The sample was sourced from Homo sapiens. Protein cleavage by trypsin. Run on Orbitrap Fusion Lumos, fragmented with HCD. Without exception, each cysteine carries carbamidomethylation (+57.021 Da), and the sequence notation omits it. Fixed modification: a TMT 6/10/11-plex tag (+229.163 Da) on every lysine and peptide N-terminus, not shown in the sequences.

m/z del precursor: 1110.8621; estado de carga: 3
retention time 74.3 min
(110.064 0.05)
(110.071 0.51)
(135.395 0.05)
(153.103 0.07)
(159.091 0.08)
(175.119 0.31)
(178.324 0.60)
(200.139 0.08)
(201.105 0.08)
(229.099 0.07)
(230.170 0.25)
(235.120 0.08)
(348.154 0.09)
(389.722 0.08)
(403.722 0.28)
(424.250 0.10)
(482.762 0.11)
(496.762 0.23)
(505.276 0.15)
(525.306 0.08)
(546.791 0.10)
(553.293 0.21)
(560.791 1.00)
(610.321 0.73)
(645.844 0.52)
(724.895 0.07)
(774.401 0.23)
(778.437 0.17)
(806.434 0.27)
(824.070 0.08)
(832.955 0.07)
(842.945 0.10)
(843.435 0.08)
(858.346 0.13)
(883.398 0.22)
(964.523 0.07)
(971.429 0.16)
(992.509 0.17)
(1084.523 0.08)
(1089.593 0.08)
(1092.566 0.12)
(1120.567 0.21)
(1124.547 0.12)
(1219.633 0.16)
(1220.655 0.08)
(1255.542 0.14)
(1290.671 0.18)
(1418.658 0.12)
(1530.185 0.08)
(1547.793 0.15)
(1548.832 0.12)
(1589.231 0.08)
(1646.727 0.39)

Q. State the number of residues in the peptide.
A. A total of 27 residues.

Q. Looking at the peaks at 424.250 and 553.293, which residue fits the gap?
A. Observed 129.043, residue mass 129.043, matched to glutamate (E).

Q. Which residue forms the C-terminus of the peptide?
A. Arginine, R.

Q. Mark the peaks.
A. y1 +R at 175.12, y7 at 858.35, y8 +L at 971.43, y9 +I at 1084.52, y12 +YGN at 1418.66, y14 +PM at 1646.73, b2 +GH at 424.25, b3 +E at 553.29, b4 +G at 610.32, b6 +PV at 806.43, b6²⁺ at 403.72, b7 +W at 992.51, b7²⁺ at 496.76, b8 +Q at 1120.57, b8²⁺ at 560.79, b9 +V at 1219.63, b10 +A at 1290.67, b10²⁺ at 645.84, b12 +WA at 1547.79, b12²⁺ at 774.40, y15-H2O²⁺ at 883.40, a3 at 525.31, a6 at 778.44, a7 at 964.52, int(PM-CO) at 201.11, int(PM) at 229.10, int(HP) at 235.12, immonium H at 110.07, immonium W at 159.09, intact tag at 230.17

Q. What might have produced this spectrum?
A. GHEGPVWQVAWAHPMYGNILASCSYDR (very high, 99%)

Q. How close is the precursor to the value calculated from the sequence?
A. The mass error is -1.7 ppm, as the calculated m/z is 1110.8640.

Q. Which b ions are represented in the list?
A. b2, b3, b4, b6, b7, b8, b9, b10 and b12.

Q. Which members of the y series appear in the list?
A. y1, y7, y8, y9, y12 and y14.

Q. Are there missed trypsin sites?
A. No missed cleavages.